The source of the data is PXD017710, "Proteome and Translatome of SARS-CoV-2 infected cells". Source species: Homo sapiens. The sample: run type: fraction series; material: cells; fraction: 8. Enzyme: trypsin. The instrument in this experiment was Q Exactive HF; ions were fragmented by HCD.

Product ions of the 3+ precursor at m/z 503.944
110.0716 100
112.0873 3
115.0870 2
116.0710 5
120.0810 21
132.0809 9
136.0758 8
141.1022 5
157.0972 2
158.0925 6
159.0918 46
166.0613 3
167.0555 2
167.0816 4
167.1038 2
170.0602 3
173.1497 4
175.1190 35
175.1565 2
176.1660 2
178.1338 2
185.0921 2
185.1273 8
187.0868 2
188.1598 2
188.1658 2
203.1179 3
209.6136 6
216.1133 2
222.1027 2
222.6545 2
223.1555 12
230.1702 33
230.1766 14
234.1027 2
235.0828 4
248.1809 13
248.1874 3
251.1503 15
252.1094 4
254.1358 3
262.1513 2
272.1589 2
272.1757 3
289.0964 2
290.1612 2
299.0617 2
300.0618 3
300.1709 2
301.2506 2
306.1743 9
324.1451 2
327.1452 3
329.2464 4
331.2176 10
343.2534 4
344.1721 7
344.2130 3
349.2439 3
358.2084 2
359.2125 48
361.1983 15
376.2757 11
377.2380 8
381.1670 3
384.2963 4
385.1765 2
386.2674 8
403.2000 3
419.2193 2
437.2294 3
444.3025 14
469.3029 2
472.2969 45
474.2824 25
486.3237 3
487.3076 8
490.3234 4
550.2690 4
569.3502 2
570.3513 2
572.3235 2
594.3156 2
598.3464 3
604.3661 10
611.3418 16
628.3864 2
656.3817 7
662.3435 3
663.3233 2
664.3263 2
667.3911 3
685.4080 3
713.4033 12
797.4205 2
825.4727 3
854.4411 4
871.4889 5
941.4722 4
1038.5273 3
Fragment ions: 175.12 y(1) +R; 361.20 y(2) +W; 474.28 y(3) +L; 611.34 y(4) +H; 306.17 y(4)++; 797.42 y(5) +W; 854.44 y(6) +G; 941.47 y(7) +S; 1038.53 y(8) +P; 359.21 b(1) +(tmt)-E; 472.30 b(2) +I; 569.35 b(3) +P; 656.38 b(4) +S; 713.40 b(5) +G; 158.09 y(1)-NH3; 344.17 y(2)-NH3; 594.32 y(4)-NH3; 331.22 a(1); 444.30 a(2); 628.39 a(4); 685.41 a(5); 157.10 int. PS-CO; 167.08 int. PS-H2O; 185.09 int. PS; 223.16 int. HL-CO; 251.15 int. HL; 272.18 int. LW-CO; 300.17 int. LW; 324.15 int. WH; 381.17 int. GWH; 437.23 int. WHL; 110.07 imm. H; 112.09 imm. R-NH3; 159.09 imm. W; 230.17 tag ion
First choice: (tmt)-EIPSGWHLWR, very high
Modified residues: a TMT 6/10/11-plex tag on the N-terminus; Molecular formula: C69[13C]4H105N18[15N]O16; Theoretical neutral mass: 1508.8091 Da; Explained intensity: 65%; Cleavages seen: 9 of 9; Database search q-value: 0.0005; Species: Homo sapiens; Neutral mass: 1508.810 Da; Order taken from the database: none